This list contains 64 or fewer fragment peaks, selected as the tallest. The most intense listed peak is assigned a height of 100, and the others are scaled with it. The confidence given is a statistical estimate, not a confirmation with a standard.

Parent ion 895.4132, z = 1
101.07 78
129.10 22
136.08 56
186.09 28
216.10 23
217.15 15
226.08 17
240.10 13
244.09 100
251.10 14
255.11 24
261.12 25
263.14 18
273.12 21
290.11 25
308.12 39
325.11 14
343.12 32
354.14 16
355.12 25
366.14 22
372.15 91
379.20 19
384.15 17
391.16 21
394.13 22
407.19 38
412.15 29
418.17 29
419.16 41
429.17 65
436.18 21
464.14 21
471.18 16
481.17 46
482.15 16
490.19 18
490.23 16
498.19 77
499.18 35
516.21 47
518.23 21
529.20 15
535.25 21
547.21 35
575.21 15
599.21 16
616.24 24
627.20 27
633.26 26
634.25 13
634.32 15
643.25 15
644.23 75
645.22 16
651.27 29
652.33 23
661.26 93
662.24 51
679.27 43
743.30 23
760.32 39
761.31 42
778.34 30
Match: NEQGSYVV
How sure: firm
Error: -2.7 ppm | Explained intensity: 60% | Bond coverage: 6 of 7 | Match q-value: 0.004 | Protein match: DNA damage-binding protein 1 (DDB1, Q16531) | Position in protein: 341-348 | Neutral mass: 894.406 Da
Peak identities: y(2)+ at 217.15; y(6)+ at 652.33; b(2)+ at 244.09; b(3)+ at 372.15; b(4)+ at 429.17; b(5)+ at 516.21; b(6)+ at 679.27; b(7)+ at 778.34; y(6)-H2O+ at 634.32; b(4)-NH3+ at 412.15; b(5)-H2O+ at 498.19; b(5)-NH3+ at 499.18; b(6)-H2O+ at 661.26; b(6)-NH3+ at 662.24; b(7)-H2O+ at 760.32; b(7)-NH3+ at 761.31; a(2)+ at 216.10; a(6)+ at 651.27; int QG at 186.09; int SY at 251.10; int QGS-H2O at 255.11; int YV at 263.14; int QGS at 273.12; int GSY-H2O at 290.11; int GSY at 308.12; int GSYV at 407.19; int QGSY at 436.18; imm. Q at 101.07; imm. Y at 136.08

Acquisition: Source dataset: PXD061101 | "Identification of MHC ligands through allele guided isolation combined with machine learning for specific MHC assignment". Source species: Homo sapiens. Experimental condition: strain: LP-1; material: cell line MHC class I immunopeptides; extract: 50% acetonitrile C18 elution. Take into account that no protease digestion was applied to these peptides. MS instrument: Q Exactive | fragmentation: HCD.